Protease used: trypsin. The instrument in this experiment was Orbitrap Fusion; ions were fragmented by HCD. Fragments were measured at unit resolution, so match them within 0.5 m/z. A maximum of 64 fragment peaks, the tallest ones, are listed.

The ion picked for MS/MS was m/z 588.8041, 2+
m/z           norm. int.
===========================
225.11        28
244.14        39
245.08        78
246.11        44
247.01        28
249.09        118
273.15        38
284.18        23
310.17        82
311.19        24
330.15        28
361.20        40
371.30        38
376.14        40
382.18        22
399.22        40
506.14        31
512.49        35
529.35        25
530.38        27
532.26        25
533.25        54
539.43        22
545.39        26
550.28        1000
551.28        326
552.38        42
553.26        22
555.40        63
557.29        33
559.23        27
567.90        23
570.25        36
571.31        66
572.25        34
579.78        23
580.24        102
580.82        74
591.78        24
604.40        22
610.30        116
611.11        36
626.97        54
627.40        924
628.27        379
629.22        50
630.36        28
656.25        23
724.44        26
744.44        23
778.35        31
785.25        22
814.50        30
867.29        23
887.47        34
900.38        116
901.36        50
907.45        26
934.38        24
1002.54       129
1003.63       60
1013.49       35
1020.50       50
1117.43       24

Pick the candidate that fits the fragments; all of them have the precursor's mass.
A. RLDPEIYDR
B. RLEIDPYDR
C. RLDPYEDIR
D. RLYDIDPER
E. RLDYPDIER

RLEIDPYDR, option B.

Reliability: 99%
Peak identities: 550.28 (y4); 778.35 (y6); 907.45 (y7); 1020.50 (y8); 399.22 (b3); 627.40 (b5); 724.44 (b6); 887.47 (b7); 1002.54 (b8); 273.15 (y2-NH3); 532.26 (y4-H2O); 533.25 (y4-NH3); 382.18 (b3-NH3); 610.30 (b5-NH3); 371.30 (a3); 551.28 (y4 13C); 611.11 (b5-NH3 13C); 628.27 (b5 13C); 1003.63 (b8 13C)